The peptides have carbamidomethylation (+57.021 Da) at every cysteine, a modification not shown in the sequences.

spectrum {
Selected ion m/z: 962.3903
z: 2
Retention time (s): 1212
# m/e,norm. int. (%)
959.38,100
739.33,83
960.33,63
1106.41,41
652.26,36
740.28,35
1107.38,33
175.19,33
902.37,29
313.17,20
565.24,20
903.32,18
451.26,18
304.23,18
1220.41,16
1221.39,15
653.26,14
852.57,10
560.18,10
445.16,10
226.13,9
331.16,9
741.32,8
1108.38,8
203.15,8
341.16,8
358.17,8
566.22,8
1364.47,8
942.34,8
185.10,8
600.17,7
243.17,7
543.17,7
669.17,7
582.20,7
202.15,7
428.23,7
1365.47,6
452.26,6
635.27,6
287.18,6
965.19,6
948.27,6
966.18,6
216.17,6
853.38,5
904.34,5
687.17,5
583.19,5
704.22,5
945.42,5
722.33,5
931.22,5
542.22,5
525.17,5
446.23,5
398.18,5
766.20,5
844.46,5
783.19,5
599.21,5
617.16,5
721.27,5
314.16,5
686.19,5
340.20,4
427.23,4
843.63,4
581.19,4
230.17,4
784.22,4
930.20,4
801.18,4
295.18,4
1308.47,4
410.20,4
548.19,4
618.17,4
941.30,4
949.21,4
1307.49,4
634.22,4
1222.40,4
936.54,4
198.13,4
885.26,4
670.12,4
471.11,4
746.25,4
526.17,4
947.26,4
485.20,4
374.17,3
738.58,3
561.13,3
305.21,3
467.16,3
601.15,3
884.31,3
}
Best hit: DSQNN(+0.98)GSNFGYSSNFER
Probability: 0.95
Modifications: deamidation on N5 | Elemental formula: C79H110N24O33 | Theoretical neutral mass: 1922.7667 Da | Precursor error: -0.3 ppm | Explained intensity: 75% | Bond coverage: 15 of 16 | Residues whose order the peaks leave open: D1-S2
Fragment ions: 175.19 y1, 185.10 b2-H2O, 203.15 b2, 287.18 y2-NH3, 304.23 y2, 313.17 b3-H2O, 331.16 b3, 427.23 b4-H2O, 428.23 b4-NH3, 445.16 b4, 451.26 y3, 452.26 y3 isotope, 542.22 b5-H2O, 543.17 b5-NH3, 560.18 b5, 561.13 b5 isotope, 565.24 y4, 566.22 y4 isotope, 599.21 b6-H2O, 600.17 b6-NH3, 601.15 b6-NH3 isotope, 617.16 b6, 635.27 y5-NH3, 652.26 y5, 653.26 y5 isotope, 686.19 b7-H2O, 687.17 b7-NH3, 704.22 b7, 721.27 y6-H2O, 722.33 y6-NH3, 739.33 y6, 740.28 y6 isotope, 801.18 b8-NH3, 852.57 y15-H2O++, 902.37 y7, 903.32 y7 isotope, 942.34 y8-NH3, 947.26 b9-H2O, 948.27 b9-NH3, 949.21 b9-NH3 isotope, 959.38 y8, 960.33 y8 isotope, 1106.41 y9, 1107.38 y9 isotope, 1220.41 y10, 1221.39 y10 isotope, 1307.49 y11, 1308.47 y11 isotope

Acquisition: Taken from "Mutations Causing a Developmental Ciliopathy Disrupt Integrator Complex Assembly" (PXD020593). The study's record names Drosophila melanogaster and Homo sapiens. The digestion used trypsin. The instrument in this experiment was Orbitrap Fusion. The fragment scans are low resolution (about ±0.5 m/z).